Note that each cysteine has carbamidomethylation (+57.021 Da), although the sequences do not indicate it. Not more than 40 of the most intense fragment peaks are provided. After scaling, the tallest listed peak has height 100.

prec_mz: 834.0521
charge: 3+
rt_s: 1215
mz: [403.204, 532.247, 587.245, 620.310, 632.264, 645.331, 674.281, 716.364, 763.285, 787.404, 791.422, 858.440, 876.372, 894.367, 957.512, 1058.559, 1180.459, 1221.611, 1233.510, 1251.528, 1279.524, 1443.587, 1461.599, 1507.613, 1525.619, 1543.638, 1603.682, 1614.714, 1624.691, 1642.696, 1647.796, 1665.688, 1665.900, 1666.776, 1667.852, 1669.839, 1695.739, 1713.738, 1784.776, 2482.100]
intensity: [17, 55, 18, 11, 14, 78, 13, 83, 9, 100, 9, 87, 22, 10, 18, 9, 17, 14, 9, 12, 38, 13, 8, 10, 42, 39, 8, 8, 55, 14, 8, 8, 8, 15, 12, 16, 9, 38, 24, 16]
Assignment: GIDGPM[+15.9949]SGYN[+0.9840]GNVYTVAAALENNR - 75% / GIDGPM[+15.9949]SGYNGN[+0.9840]VYTVAAALENNR - 20%
The doubt is over which residue is modified.
From protein: Outer membrane autotransporter barrel domain protein (Amuc_0687, B2UPY9)
Position in protein: 658-681
Organism: Akkermansia muciniphila
Assigned peaks (top candidate): y3 = 403.20, y4 = 532.25, b6 = 587.25, y5 = 645.33, b7 = 674.28, y6 = 716.36, y7 = 787.40, y8 = 858.44, b9 = 894.37, y9 = 957.51, y10 = 1058.56, b12 = 1180.46, y11 = 1221.61, a13 = 1251.53, b13 = 1279.52, b15-H2O = 1525.62, b15 = 1543.64, a16 = 1614.71, b16-H2O = 1624.69, b16 = 1642.70, b17-H2O = 1695.74, b17 = 1713.74, b18 = 1784.78

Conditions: This one is from Akkermansia muciniphila ATCC BAA-835. Sample details: strain: ATCC BAA-835; treatment: monoculture; medium: BHI base medium; material: cell pellet; time: 24 h. Enzyme used for proteolysis: trypsin. Note that the instrument was timsTOF Pro.